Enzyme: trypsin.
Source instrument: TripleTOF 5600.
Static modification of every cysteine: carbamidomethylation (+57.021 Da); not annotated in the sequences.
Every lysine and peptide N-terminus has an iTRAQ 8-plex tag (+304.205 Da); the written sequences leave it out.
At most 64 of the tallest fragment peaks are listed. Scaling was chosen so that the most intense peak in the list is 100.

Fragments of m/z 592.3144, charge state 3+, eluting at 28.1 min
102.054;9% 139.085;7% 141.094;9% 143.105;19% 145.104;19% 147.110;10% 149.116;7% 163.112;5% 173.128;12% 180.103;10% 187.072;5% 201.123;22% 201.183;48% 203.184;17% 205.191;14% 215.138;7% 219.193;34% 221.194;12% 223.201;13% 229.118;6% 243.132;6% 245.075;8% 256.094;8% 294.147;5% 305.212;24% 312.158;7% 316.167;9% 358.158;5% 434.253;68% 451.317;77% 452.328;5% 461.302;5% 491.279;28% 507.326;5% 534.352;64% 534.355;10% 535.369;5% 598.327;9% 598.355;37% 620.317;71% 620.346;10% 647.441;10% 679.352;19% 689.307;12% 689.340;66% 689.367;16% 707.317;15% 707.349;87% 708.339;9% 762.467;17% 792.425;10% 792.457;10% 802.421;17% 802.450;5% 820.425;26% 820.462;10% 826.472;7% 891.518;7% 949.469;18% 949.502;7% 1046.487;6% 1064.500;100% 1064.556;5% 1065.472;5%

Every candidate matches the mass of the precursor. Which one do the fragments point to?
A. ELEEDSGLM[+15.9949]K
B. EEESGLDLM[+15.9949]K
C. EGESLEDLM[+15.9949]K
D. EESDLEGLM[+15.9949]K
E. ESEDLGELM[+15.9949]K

Select C (EGESLEDLM[+15.9949]K). Totals of matched b and y ions: 4 for A, 6 for B, 10 for C, 4 for D and 4 for E.

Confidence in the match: 99%
Labelled peaks: y1 at 451.317, y2 at 598.355, y4 at 826.472, b1 at 434.253, b2 at 491.279, b3 at 620.317, b4 at 707.349, b5 at 820.425, b6 at 949.469, b7 at 1064.500, y2-CH4SO at 534.352, y3-CH4SO at 647.441, y4-CH4SO at 762.467, b4-H2O at 689.340, b5-H2O at 802.421, b7-H2O at 1046.487, a4 at 679.352, internal SL-CO at 173.128, internal GE at 187.072, internal SL at 201.123, internal LE-CO at 215.138, internal DL at 229.118, internal LE at 243.132, internal ED at 245.075, internal LED at 358.158, imm(E) at 102.054, tag ion at 305.212